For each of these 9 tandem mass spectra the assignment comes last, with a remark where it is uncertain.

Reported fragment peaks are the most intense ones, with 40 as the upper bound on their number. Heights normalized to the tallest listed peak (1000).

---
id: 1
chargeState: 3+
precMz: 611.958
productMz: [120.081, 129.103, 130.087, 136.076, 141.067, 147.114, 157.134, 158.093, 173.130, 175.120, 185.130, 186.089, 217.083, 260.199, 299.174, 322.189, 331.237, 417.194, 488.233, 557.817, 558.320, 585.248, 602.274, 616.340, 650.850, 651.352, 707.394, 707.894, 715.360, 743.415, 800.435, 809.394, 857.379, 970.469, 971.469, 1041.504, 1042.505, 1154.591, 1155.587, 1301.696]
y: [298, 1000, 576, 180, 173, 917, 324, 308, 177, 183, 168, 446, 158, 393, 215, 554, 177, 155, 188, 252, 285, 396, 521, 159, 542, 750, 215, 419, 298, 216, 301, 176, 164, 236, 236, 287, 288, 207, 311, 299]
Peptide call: no confident match

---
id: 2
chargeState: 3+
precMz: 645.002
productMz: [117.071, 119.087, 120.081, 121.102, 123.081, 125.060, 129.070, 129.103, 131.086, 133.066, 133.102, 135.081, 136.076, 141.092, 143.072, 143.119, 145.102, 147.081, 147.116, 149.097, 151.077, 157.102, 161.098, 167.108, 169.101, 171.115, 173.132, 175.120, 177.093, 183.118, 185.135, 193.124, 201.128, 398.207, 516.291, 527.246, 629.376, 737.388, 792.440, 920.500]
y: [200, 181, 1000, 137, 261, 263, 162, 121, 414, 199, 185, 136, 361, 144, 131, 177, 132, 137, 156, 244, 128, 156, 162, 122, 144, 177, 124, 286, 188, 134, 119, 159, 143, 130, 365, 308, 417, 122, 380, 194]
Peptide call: [Acetyl]-QNLEPLFEQYINNLR, probability 90%
Formula: C87H133N23O27
Intensity explained: 41%
Residues the ladder does not order: Q1-L3, P5-L6, F7-E8, N12-L14
Annotated peaks:
  175.12 y1
  516.29 y4
  629.38 y5
  792.44 y6
  920.50 y7
  398.21 b3
  527.25 b4
  737.39 b6
  120.08 imm(F)
  136.08 imm(Y)

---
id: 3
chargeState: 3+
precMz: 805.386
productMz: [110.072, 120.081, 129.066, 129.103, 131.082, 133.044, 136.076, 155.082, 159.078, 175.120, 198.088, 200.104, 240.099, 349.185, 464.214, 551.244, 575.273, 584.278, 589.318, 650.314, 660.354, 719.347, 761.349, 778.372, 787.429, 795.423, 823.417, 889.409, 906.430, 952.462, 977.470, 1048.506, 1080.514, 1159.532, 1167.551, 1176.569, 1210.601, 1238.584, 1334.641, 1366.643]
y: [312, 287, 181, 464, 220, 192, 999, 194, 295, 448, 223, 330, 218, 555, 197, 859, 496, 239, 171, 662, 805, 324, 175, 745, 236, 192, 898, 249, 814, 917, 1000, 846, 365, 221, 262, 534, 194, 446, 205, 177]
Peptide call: RMLSTAYEQSAQAAQQVSDSSR, probability 99%
Formula: C97H160N32O38S
Intensity explained: 87%
Protein: Laminin subunit beta-3 (LAMB3, Q13751)
Peptide ends: one end was not made by the enzyme
Residues the ladder does not order: R1-T5
Annotated peaks:
  175.12 y1
  349.19 y3
  464.21 y4
  551.24 y5
  650.31 y6
  778.37 y7
  906.43 y8
  977.47 y9
  1048.51 y10
  1176.57 y11
  1334.64 y13
  589.32 b5
  660.35 b6
  823.42 b7
  952.46 b8
  1080.51 b9
  1167.55 b10
  584.28 b10 2+
  1238.58 b11
  1366.64 b12
  719.35 b13 2+
  761.35 y7-NH3
  889.41 y8-NH3
  1159.53 y11-NH3
  575.27 b10-H2O 2+
  795.42 a7
  1210.60 a11
  131.08 int. SA-CO
  159.08 int. SA
  200.10 int. AQ
  136.08 imm(Y)

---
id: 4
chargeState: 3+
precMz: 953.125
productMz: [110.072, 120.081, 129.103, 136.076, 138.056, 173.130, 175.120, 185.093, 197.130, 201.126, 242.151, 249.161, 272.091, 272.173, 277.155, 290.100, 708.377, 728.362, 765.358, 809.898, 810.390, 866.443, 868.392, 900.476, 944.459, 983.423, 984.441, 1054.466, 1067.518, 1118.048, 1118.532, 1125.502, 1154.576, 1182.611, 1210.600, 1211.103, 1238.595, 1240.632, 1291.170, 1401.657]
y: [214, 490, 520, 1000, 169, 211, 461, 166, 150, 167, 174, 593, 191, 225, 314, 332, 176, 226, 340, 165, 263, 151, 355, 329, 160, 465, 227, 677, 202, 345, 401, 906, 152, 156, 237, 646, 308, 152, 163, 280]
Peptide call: SSDFGKTWRVYQYLAADC[Carbamidomethyl]TSTFPR at M+1, probability 99%
Formula: C128H186N34O39S
Intensity explained: 71%
Protein: Laminin subunit beta-3 (LAMB3, Q13751)
Residues the ladder does not order: S1-D3, G5-K6, W8-Y11, T19-F22
Annotated peaks:
  175.12 y1
  272.17 y2
  708.38 y6
  868.39 y7
  983.42 y8
  1054.47 y9
  1125.50 y10
  1238.60 y11
  1401.66 y12
  765.36 y13 2+
  1067.52 y17 2+
  1118.05 y18 2+
  1210.60 y20 2+
  290.10 b3
  728.36 b12 2+
  809.90 b13 2+
  866.44 b14 2+
  272.09 b3-H2O
  249.16 int. YL-CO
  277.16 int. YL
  120.08 imm(F)
  136.08 imm(Y)
  1211.10 y20 2+ iso1

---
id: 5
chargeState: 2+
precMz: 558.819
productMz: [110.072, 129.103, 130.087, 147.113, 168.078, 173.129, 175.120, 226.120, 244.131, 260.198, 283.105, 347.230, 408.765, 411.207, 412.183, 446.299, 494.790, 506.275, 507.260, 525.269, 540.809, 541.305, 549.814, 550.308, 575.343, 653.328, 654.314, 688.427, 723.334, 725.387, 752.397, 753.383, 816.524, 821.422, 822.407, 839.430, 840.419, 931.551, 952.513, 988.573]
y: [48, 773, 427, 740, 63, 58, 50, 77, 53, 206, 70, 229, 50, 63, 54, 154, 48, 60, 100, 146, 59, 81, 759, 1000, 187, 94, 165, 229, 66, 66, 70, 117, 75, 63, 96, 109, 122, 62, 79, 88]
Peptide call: QGDKLEVSLK, probability 99%
Formula: C48H85N13O17
Intensity explained: 87%
Protein: Transforming growth factor-beta-induced protein ig-h3 (TGFBI, Q15582)
Peptide ends: one end was not made by the enzyme
Residues the ladder does not order: none
Annotated peaks:
  147.11 y1
  260.20 y2
  347.23 y3
  446.30 y4
  575.34 y5
  688.43 y6
  816.52 y7
  408.77 y7 2+
  931.55 y8
  988.57 y9
  494.79 y9 2+
  129.10 y1-H2O
  130.09 y1-NH3
  168.08 b2-H2O
  283.11 b3-H2O
  412.18 b4-NH3
  525.27 b5-NH3
  653.33 b6-H2O
  654.31 b6-NH3
  752.40 b7-H2O
  753.38 b7-NH3
  839.43 b8-H2O
  840.42 b8-NH3
  952.51 b9-H2O
  549.81 prec-H2O 2+
  550.31 prec-NH3 2+
  244.13 int. DK

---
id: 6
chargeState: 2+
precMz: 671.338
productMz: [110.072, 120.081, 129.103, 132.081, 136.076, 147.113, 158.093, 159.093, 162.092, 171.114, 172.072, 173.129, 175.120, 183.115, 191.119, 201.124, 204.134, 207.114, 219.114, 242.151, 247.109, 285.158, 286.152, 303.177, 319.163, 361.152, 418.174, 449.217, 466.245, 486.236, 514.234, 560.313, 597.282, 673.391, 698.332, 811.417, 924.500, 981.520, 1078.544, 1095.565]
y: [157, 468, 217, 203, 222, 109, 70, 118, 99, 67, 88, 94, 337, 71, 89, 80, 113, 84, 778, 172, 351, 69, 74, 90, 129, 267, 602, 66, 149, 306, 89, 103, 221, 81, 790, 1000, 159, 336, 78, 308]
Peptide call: VTGC[Carbamidomethyl]LIVC[Carbamidomethyl]IER and a sodium ion in place of a proton (+21.982 Da), position not fixed by the fragments, probability 90%
Protein: H/ACA ribonucleoprotein complex subunit DKC1 (DKC1, O60832)
Annotated peaks:
  175.12 y1
  698.33 y5
  811.42 y6
  924.50 y7
  201.12 b2
  418.17 b4
  158.09 y1-NH3
  183.12 b2-H2O
  173.13 a2

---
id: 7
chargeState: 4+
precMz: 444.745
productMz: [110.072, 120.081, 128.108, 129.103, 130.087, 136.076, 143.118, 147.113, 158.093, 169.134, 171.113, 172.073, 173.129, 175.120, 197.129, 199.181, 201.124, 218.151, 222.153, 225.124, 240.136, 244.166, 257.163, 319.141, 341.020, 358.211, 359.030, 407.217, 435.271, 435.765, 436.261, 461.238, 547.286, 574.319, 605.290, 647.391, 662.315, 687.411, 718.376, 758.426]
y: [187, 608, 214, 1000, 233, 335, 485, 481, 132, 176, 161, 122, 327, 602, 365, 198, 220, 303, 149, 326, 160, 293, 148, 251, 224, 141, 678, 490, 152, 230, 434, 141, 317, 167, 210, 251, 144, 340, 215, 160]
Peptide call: AK[Carbamidomethyl]TLSSNSDKLLNEAK, probability 35%; alternatively [Carbamidomethyl]-AKTLSSNSDKLLNEAK, probability 5%
Annotated peaks under the best match:
  147.11 y1
  218.15 y2
  461.24 y4
  574.32 y5
  687.41 y6
  257.16 b2
  358.21 b3
  129.10 y1-H2O
  130.09 y1-NH3
  201.12 y2-NH3
  240.14 b2-NH3
  120.08 b2-H2O 2+

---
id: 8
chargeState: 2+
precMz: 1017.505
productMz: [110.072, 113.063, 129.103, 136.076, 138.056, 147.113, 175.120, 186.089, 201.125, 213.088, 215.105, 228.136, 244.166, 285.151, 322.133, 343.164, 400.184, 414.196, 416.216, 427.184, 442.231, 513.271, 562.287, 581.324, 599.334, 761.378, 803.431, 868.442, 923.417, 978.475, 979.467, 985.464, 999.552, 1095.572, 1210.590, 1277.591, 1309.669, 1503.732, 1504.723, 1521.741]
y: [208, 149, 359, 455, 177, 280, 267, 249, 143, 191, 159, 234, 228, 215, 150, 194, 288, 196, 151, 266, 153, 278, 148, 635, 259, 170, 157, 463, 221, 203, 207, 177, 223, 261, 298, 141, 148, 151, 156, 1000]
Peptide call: VDINAPDVDVQGPDW[Oxidation]HLK, probability 60%; alternatively VDINAPDVDVQGPDWH[Oxidation]LK, probability 15%
Annotated peaks under the best match:
  147.11 y1
  599.33 y4
  868.44 y7
  1095.57 y9
  1210.59 y10
  1309.67 y11
  1521.74 y13
  761.38 y13 2+
  215.11 b2
  442.23 b4
  513.27 b5
  129.10 y1-H2O
  581.32 y4-H2O
  978.48 y8-H2O
  979.47 y8-NH3
  1503.73 y13-H2O
  1504.72 y13-NH3
  186.09 int. NA
  213.09 int. PD
  228.14 int. IN
  343.16 int. DIN
  400.18 int. DVQG
  427.18 int. PDVD
  110.07 imm(H)

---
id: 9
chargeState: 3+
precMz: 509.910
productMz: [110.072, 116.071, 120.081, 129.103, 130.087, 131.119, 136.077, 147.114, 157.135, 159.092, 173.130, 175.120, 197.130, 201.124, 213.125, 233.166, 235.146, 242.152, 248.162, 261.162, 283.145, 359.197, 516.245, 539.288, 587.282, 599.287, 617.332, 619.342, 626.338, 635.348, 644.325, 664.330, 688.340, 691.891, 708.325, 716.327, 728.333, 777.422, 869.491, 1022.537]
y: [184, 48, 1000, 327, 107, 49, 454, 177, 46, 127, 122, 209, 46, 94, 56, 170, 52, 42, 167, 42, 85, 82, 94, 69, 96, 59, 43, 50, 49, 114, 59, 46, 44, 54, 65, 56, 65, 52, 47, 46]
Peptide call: [Acetyl]-SRTEAESWYQTK, probability 70%
Annotated peaks:
  147.11 y1
  248.16 y2
  539.29 y4
  516.25 b4
  587.28 b5
  716.33 b6
  129.10 y1-H2O
  130.09 y1-NH3
  116.07 y2-NH3 2+
  359.20 y3-NH3
  136.08 imm(Y)
  159.09 imm(W)

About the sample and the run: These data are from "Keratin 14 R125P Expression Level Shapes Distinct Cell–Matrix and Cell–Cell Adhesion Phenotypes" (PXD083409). The sample material stems from Homo sapiens. Digestion: trypsin. Measurements were performed with Q Exactive HF as the instrument.